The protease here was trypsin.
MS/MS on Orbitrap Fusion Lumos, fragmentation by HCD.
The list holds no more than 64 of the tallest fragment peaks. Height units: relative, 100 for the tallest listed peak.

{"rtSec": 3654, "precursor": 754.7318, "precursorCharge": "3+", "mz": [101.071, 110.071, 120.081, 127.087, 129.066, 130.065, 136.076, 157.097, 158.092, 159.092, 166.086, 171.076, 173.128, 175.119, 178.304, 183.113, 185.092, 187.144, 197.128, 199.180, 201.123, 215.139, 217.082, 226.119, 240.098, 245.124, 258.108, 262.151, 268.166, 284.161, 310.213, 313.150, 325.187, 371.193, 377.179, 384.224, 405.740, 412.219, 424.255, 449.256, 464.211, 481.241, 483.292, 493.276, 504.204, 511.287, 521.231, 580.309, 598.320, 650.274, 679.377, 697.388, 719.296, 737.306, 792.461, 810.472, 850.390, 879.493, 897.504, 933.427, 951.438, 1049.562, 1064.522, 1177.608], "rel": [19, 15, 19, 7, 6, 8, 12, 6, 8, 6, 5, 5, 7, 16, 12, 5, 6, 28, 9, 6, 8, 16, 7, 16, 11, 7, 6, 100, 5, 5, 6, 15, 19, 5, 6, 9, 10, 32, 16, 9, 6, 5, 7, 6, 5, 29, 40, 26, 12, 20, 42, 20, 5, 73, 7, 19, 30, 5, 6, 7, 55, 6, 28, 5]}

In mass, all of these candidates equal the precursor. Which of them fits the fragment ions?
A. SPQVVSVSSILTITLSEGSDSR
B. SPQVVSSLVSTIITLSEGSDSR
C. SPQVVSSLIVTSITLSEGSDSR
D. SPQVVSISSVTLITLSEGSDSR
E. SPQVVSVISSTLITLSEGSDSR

E: SPQVVSVISSTLITLSEGSDSR. Count the b and y ions that match: 16 for A, 17 for B, 15 for C, 16 for D and 19 for E.

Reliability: 99%
Peak assignments:
mz,ion
262.151,y2
737.306,y7
951.438,y9
679.377,b7-H2O
521.231,y5
412.219,b4
850.390,y8
511.287,b5
187.144,int(TL-CO)
1064.522,y10
580.309,b6-H2O
697.388,b7
650.274,y6
101.071,immonium Q
810.472,b8
325.187,int(PQV)
424.255,int(PQVV)
226.119,int(PQ)
215.139,int(TL)
175.119,y1
313.150,b3
598.320,b6
197.128,int(TL-H2O)
384.224,a4
158.092,y1-NH3
201.123,int(IS)
245.124,y2-NH3
792.461,b8-H2O
483.292,a5
173.128,int(IS-CO)
933.427,y9-H2O
217.082,int(SE)
464.211,y4
185.092,b2
897.504,b9
377.179,y3
493.276,b5-H2O
157.097,a2
719.296,y7-H2O
879.493,b9-H2O
183.113,int(IS-H2O)
1177.608,y11
504.204,y5-NH3